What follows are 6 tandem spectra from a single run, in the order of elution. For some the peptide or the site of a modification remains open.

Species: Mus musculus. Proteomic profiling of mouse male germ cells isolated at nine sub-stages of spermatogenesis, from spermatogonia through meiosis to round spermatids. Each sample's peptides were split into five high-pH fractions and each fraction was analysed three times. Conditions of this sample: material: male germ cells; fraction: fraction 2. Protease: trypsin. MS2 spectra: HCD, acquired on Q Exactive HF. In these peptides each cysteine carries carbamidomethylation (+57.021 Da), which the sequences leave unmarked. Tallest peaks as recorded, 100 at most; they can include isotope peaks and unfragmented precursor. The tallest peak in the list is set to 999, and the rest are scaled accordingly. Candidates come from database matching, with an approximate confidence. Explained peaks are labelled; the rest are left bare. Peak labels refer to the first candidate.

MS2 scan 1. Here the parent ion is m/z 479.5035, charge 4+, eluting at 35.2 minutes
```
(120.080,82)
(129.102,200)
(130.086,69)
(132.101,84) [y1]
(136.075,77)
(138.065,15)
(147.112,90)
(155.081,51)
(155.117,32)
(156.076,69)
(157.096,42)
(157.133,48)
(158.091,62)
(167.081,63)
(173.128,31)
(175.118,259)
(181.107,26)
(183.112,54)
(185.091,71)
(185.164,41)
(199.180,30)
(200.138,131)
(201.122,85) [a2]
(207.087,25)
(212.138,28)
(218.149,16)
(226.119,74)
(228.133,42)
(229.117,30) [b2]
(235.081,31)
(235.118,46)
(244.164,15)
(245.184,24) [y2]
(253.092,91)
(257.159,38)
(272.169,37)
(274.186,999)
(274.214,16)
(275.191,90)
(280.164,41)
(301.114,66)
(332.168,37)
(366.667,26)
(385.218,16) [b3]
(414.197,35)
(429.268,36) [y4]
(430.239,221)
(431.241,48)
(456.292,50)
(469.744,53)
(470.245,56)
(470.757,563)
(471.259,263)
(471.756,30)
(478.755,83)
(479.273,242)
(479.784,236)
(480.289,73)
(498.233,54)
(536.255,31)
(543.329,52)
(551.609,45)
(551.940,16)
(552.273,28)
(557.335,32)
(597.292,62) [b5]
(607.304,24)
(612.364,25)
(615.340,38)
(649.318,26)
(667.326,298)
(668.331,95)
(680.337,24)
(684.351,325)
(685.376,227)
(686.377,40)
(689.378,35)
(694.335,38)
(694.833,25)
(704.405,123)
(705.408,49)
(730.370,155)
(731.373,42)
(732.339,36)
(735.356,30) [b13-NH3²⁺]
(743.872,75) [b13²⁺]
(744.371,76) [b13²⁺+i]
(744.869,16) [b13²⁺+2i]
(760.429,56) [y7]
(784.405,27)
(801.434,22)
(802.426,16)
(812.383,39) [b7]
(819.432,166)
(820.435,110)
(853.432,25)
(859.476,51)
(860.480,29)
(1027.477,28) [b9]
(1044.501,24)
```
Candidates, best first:
* VERPDSQTNKPPHPSLL, probability 0.90
Chemical formula: C83H135N25O27
Calculated mass: 1913.9959 Da
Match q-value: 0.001
Termini: one end was not made by the enzyme

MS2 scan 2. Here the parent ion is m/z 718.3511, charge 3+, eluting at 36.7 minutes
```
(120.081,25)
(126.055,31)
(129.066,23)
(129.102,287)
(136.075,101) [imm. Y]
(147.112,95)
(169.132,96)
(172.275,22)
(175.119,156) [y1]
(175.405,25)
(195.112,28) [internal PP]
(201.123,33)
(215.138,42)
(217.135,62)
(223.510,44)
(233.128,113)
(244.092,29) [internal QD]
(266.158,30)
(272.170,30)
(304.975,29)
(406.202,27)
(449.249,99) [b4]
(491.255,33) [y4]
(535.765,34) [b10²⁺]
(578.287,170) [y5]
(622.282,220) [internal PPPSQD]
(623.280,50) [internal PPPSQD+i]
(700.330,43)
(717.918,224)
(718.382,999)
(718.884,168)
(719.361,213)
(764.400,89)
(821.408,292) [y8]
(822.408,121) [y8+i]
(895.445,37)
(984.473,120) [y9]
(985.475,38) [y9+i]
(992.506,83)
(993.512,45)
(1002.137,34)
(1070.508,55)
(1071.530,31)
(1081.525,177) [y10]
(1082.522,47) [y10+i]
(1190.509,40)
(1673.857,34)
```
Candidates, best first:
* TPLHPPPSQDPYGSVSQTSR at M+2, probability 0.90
Chemical formula: C93H143N27O32
Calculated mass: 2150.0392 Da
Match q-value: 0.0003

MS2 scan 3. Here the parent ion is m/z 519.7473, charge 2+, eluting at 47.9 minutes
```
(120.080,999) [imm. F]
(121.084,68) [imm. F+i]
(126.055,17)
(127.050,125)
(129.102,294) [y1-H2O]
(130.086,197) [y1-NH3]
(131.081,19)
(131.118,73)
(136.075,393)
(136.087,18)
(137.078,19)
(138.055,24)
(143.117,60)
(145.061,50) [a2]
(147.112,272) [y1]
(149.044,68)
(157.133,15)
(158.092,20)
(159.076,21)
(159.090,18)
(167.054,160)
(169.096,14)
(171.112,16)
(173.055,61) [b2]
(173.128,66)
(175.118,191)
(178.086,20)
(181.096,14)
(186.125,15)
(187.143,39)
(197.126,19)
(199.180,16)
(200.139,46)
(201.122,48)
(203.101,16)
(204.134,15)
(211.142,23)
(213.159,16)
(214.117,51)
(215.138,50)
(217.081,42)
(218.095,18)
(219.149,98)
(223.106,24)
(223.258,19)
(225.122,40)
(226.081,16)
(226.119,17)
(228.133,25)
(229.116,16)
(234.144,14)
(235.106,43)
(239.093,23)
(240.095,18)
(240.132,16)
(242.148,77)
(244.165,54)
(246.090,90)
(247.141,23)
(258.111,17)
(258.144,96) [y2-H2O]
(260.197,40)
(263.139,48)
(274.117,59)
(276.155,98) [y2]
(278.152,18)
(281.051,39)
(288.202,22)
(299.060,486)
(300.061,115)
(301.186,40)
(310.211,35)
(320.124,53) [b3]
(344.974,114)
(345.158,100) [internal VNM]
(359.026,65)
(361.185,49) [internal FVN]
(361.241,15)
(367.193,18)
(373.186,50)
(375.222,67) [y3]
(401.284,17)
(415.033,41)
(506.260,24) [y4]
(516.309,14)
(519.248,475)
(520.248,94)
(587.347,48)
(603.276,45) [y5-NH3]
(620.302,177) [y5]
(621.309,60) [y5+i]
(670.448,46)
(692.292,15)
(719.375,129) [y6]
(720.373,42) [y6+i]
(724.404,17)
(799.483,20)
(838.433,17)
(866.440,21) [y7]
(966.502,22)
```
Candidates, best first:
* GDFVNMVEK, probability 0.99
Chemical formula: C45H71N11O15S
Calculated mass: 1037.4852 Da
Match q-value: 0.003
Termini: one end was not made by the enzyme

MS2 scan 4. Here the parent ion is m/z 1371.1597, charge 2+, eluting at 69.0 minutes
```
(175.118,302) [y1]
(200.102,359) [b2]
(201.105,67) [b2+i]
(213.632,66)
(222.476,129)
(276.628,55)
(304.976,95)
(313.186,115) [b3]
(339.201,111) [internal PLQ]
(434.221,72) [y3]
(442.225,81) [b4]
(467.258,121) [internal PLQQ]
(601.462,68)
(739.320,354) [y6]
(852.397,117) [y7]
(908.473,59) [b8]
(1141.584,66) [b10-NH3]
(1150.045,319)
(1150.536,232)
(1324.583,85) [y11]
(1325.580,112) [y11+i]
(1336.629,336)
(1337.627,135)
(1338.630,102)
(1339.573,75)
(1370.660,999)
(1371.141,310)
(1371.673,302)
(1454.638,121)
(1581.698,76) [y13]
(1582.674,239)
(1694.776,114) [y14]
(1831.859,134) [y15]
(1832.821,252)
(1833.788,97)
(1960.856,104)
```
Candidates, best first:
* AQLEPLQQHLQESQQEISSMQMR at M+2, probability 0.65
* AQLEPLQQHLQESQQ(+0.98)EISSMQMR at M+1, probability 0.15
* AQLEPLQQHLQESQ(+0.98)QEISSMQMR at M+1, probability 0.15
Deamidation and a 13C precursor both add about 1 Da.

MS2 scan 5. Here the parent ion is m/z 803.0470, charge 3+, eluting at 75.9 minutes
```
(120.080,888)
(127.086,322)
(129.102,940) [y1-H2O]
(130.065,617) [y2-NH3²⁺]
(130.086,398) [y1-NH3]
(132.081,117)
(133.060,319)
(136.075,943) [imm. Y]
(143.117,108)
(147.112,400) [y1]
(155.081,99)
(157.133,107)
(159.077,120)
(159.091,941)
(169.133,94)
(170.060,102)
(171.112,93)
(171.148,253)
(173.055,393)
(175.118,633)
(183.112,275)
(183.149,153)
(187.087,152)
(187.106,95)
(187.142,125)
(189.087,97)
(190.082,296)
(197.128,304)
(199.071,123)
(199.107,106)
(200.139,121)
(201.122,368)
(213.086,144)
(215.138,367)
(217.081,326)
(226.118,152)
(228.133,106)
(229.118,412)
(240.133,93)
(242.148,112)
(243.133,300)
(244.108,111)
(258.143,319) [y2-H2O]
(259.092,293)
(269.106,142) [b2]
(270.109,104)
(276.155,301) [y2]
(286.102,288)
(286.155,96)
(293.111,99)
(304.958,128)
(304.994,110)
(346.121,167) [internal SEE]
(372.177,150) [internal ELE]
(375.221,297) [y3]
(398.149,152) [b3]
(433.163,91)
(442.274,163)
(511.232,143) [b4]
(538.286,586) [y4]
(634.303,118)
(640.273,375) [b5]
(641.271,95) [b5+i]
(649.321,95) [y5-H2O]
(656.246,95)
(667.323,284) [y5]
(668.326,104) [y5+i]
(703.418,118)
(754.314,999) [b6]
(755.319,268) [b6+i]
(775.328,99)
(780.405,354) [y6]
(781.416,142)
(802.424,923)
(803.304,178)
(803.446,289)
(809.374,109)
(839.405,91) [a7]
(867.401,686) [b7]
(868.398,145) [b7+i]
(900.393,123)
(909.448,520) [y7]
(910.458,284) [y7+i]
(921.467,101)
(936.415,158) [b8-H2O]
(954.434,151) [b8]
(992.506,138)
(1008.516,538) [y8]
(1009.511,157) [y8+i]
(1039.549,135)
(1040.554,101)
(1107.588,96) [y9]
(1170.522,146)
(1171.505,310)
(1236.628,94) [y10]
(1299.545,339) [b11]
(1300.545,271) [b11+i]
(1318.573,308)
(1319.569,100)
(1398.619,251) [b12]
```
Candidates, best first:
* HMELENISSEEVVELEYVEK at M+1, probability 0.99
Chemical formula: C104H164N24O39S
Calculated mass: 2405.1308 Da
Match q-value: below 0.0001

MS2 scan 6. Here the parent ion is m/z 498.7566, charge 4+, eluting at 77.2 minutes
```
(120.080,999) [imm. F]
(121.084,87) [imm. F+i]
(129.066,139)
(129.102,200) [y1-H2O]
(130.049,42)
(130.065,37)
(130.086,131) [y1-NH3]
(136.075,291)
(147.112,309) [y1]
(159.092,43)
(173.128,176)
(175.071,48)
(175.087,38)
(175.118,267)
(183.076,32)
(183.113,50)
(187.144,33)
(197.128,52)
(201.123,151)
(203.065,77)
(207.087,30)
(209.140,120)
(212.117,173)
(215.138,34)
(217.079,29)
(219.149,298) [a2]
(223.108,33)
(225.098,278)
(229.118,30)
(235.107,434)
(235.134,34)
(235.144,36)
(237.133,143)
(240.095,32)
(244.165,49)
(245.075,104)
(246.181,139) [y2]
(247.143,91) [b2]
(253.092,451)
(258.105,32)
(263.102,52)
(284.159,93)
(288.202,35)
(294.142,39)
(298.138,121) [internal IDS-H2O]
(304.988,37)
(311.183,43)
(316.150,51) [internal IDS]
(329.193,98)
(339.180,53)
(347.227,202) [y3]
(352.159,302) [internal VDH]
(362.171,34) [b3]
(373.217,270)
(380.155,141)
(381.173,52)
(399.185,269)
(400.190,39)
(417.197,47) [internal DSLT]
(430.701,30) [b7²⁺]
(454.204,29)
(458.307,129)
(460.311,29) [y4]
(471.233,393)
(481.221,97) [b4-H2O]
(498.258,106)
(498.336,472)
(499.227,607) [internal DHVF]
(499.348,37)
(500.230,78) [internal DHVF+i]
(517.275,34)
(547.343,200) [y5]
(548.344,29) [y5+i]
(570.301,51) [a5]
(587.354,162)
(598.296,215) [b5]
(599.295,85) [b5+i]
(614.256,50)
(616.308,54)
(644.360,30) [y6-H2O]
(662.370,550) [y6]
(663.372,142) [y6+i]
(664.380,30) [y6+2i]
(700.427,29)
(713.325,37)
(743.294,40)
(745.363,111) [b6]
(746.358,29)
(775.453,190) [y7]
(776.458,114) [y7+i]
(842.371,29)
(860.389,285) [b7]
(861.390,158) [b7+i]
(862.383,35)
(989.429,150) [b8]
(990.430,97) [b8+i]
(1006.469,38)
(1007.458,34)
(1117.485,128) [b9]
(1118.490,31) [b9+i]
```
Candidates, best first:
* FVDHVFDEQVIDSLTVK at M+1, probability 0.99
Chemical formula: C91H139N21O29
Calculated mass: 1990.0048 Da
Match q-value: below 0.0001